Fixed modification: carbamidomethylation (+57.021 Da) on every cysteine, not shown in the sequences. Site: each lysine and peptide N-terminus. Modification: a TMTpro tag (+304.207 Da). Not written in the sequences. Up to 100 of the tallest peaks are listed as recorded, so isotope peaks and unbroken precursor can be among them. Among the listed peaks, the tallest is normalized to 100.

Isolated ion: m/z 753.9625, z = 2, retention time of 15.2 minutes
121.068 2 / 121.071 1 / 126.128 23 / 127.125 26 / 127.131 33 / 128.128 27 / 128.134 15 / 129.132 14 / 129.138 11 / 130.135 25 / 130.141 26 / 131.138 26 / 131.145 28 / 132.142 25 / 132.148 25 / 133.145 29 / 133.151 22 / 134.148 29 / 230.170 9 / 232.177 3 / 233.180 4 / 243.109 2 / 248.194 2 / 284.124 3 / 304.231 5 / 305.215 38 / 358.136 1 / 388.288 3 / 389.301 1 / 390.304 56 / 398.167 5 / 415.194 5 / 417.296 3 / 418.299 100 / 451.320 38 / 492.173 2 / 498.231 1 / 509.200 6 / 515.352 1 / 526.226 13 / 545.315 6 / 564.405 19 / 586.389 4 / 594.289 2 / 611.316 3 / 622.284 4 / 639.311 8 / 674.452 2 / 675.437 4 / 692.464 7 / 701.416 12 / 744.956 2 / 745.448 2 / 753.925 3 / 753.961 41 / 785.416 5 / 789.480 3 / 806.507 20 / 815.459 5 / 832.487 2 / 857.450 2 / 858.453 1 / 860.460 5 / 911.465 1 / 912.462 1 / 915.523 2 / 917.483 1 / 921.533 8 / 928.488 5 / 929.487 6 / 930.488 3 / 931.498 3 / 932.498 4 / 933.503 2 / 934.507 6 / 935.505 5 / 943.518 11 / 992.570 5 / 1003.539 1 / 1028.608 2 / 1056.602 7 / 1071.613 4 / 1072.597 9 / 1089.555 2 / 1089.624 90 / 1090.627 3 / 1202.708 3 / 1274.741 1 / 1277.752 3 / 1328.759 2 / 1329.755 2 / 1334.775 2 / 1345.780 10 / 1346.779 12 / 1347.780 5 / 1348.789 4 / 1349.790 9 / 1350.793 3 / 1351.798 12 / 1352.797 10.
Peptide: IPADNQIK
Confidence in the match: confident, 99%
Molecular formula: C55[13C]14H117N13[15N]4O19
Error: +2.8 ppm
Matched intensity: 82%
Cleavages seen: 7 of 7
Precursor neutral mass: 1505.910 Da
Specificity: one end was not made by the enzyme
Marked peaks:
451.320 → y1
564.405 → y2
692.464 → y3
806.507 → y4
921.533 → y5
992.570 → y6
1089.624 → y7
545.315 → y7(2+)
418.299 → b1
515.352 → b2
586.389 → b3
701.416 → b4
815.459 → b5
943.518 → b6
1056.602 → b7
674.452 → y3-18
675.437 → y3-17
789.480 → y4-17
1071.613 → y7-18
1072.597 → y7-17
390.304 → a1
915.523 → a6
1028.608 → a7
744.956 → prec-18(2+)
745.448 → prec-17(2+)
753.961 → prec(2+)
243.109 → int(NQ)
284.124 → int(PAD)
358.136 → int(DNQ)
398.167 → int(PADN)
526.226 → int(PADNQ)
639.311 → int(PADNQI)
305.215 → cleaved tag
126.128 → reporter
127.125 → reporter
127.131 → reporter
128.128 → reporter
128.134 → reporter
129.132 → reporter
129.138 → reporter
130.135 → reporter
130.141 → reporter
131.138 → reporter
131.145 → reporter
132.142 → reporter
132.148 → reporter
133.145 → reporter
133.151 → reporter
134.148 → reporter
1090.627 → y7 13C

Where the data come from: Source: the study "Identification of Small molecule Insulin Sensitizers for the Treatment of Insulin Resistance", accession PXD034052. Species: Mus musculus. Sample details: multiplex: pooled TMTpro-16plex channels of mixed experimental conditions. The proteins had been digested by trypsin. Fragmentation by HCD; spectra measured on Orbitrap Eclipse.